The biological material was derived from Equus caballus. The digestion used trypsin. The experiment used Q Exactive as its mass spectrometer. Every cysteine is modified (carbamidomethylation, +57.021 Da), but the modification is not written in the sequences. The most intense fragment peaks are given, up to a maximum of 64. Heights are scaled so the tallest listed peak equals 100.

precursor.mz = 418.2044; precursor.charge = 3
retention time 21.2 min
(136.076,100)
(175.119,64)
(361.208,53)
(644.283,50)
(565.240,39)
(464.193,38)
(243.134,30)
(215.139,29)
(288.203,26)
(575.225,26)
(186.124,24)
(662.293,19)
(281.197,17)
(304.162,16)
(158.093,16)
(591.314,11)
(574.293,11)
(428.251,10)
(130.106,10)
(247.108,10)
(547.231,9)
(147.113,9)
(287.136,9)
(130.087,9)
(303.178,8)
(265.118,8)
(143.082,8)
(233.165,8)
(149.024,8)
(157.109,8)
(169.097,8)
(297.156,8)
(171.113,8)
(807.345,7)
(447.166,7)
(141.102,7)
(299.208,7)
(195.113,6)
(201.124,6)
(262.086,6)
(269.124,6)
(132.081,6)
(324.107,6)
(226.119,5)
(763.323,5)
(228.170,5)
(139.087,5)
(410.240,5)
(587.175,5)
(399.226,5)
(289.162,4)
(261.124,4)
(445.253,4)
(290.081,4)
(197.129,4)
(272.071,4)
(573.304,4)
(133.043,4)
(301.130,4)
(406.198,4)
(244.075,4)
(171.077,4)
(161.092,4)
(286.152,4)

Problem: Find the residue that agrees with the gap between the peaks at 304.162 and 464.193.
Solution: The gap equals 160.031 and corresponds to cysteine (C) with carbamidomethylation, which has a residue mass of 160.031.

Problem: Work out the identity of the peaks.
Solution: 175.119 = y1 +R, 304.162 = y2 +E, 464.193 = y3 +C, 565.240 = y4 +T, 662.293 = y5 +P, 186.124 = b2 +GK, 299.208 = b3 +L, 428.251 = b4 +E, 591.314 = b5 +Y, 157.109 = y1-18, 158.093 = y1-17, 286.152 = y2-18, 287.136 = y2-17, 447.166 = y3-17, 547.231 = y4-18, 644.283 = y5-18, 807.345 = y6-18, 169.097 = b2-17, 281.197 = b3-18, 141.102 = b3-18^2, 410.240 = b4-18, 573.304 = b5-18, 574.293 = b5-17, 215.139 = internal-LE-28, 243.134 = internal-LE, 244.075 = internal-TC-18, 261.124 = internal-YP, 262.086 = internal-TC, 272.071 = internal-CE-18, 290.081 = internal-CE, 406.198 = internal-LEY, 133.043 = imm(C(cam)), 136.076 = imm(Y)

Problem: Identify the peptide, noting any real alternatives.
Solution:
- GKLEYPTCER [0.99]